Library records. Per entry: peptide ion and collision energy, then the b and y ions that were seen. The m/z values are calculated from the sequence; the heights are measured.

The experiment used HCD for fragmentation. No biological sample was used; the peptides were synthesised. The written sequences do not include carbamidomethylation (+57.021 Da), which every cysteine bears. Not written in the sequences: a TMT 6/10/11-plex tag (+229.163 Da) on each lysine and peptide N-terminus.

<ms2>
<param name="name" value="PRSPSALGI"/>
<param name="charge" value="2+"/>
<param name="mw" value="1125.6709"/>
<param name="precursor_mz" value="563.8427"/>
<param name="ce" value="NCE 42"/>
<m_z>132.102 189.123 302.207 334.208 377.724 413.243 469.785 483.324 498.295 557.329 570.356 644.361 754.441 800.462 825.478 938.562 995.584</m_z>
<ab>0.35 0.61 0.05 0.03 0.61 1.00 0.46 0.12 0.38 0.03 0.07 0.01 0.27 0.02 0.71 0.10 0.11</ab>
<assignment>"y1" "y2" "y3" "b4^2" "b5^2" "b6^2" "b7^2" "b2" "b8^2" "y6" "b3" "y7" "b5" "y8" "b6" "b7" "b8"</assignment>
</ms2>

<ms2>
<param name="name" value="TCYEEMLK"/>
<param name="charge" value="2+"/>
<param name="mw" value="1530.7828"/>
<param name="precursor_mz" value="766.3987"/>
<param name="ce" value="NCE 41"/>
<m_z>331.218 376.276 489.360 491.249 620.400 654.312 749.443 783.354 878.485 912.397 1043.438 1156.522</m_z>
<ab>0.26 1.00 0.25 0.37 0.29 0.23 0.17 0.69 0.14 0.89 0.22 0.27</ab>
<assignment>"b1" "y1" "y2" "b2" "y3" "b3" "y4" "b4" "y5" "b5" "b6" "b7"</assignment>
</ms2>

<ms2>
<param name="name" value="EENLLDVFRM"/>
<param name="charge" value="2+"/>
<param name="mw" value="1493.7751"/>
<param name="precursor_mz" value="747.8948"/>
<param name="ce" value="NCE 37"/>
<m_z>306.159 359.213 453.228 488.255 552.296 602.298 667.323 673.369 715.382 780.407 828.466 893.491 943.493 1007.534 1042.562 1136.577 1189.630</m_z>
<ab>0.05 0.12 0.06 0.12 0.51 0.18 0.07 0.09 0.33 0.05 0.15 0.07 1.00 0.12 0.19 0.13 0.06</ab>
<assignment>"y2" "b1" "y3" "b2" "y4" "b3" "y5" "b9^2" "b4" "y6" "b5" "y7" "b6" "y8" "b7" "y9" "b8"</assignment>
</ms2>

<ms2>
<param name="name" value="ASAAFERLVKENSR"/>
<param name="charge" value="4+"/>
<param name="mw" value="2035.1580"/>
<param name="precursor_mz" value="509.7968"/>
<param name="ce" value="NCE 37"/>
<m_z>175.119 376.194 410.921 431.751 459.276 481.285 481.766 511.317 530.314 537.827 554.331 579.327 592.345 621.356 677.382</m_z>
<ab>0.33 0.17 0.50 0.33 0.67 0.50 0.33 0.17 1.00 0.67 0.33 0.17 0.33 0.50 0.33</ab>
<assignment>"y1" "y3" "y8^3" "y5^2" "b3" "y6^2" "b7^2" "b10^3" "b4" "y7^2" "b11^3" "y13^3" "b12^3" "b13^3" "b5"</assignment>
</ms2>

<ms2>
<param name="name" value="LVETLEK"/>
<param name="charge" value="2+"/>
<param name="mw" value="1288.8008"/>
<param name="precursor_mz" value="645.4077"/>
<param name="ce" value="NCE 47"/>
<m_z>343.254 376.276 442.323 505.318 571.365 618.402 672.413 719.450 785.497 848.493</m_z>
<ab>1.00 0.23 0.32 0.10 0.30 0.04 0.09 0.02 0.01 0.01</ab>
<assignment>"b1" "y1" "b2" "y2" "b3" "y3" "b4" "y4" "b5" "y5"</assignment>
</ms2>

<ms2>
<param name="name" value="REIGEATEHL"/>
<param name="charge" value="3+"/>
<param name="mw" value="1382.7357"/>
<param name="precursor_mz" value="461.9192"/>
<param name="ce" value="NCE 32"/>
<m_z>132.102 193.639 258.161 269.161 343.213 398.203 407.735 443.253 493.777 499.251 558.298 570.288 626.828 986.547 1115.589</m_z>
<ab>0.07 0.03 0.03 0.16 0.01 0.01 0.10 0.09 0.25 0.01 1.00 0.02 0.05 0.01 0.02</ab>
<assignment>"y1" "b1^2" "b2^2" "y2" "b4^2" "y3" "b5^2" "b6^2" "b7^2" "y4" "b8^2" "y5" "b9^2" "b7" "b8"</assignment>
</ms2>

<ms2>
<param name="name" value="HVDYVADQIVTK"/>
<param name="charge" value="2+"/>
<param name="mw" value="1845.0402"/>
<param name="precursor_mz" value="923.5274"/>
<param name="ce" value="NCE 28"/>
<m_z>367.229 376.276 466.298 477.323 576.392 579.293 581.324 635.835 689.476 744.388 817.534 843.456 932.561 1003.599 1029.520 1102.667 1157.579 1265.730 1270.663 1369.731 1380.757 1470.779 1479.826</m_z>
<ab>0.41 0.27 0.37 0.42 0.31 0.08 1.00 0.05 0.09 0.23 0.53 0.29 0.20 0.35 0.51 0.16 0.11 0.68 0.20 0.18 0.33 0.06 0.23</ab>
<assignment>"b1" "y1" "b2" "y2" "y3" "b8^2" "b3" "b9^2" "y4" "b4" "y5" "b5" "y6" "y7" "b7" "y8" "b8" "y9" "b9" "b10" "y10" "b11" "y11"</assignment>
</ms2>

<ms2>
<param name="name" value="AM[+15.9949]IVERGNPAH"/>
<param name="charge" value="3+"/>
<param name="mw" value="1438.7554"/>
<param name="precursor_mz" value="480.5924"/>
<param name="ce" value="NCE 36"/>
<m_z>156.077 227.114 301.207 324.167 448.243 473.273 501.784 558.805 561.327 607.332 642.850 660.395</m_z>
<ab>1.00 0.03 0.04 0.03 0.04 0.01 0.01 0.39 0.06 0.09 0.12 0.01</ab>
<assignment>"y1" "y2" "b1" "y3" "b2" "b6^2" "b7^2" "b8^2" "b3" "b9^2" "b10^2" "b4"</assignment>
</ms2>

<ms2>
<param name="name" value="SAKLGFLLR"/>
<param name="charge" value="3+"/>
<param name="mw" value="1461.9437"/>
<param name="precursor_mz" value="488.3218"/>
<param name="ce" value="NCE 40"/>
<m_z>175.119 288.203 317.202 373.252 388.239 401.287 429.794 458.305 531.839 538.363 548.355 573.882 588.381 605.377 644.923 718.461 745.497 915.603 1062.671</m_z>
<ab>0.98 0.07 0.10 0.21 0.06 0.04 0.09 0.77 1.00 0.04 0.04 0.11 0.41 0.17 0.16 0.13 0.01 0.02 0.03</ab>
<assignment>"y1" "y2" "b1" "b3^2" "b2" "y3" "b4^2" "b5^2" "b6^2" "y7^2" "y4" "y8^2" "b7^2" "y5" "b8^2" "y6" "b3" "b5" "b6"</assignment>
</ms2>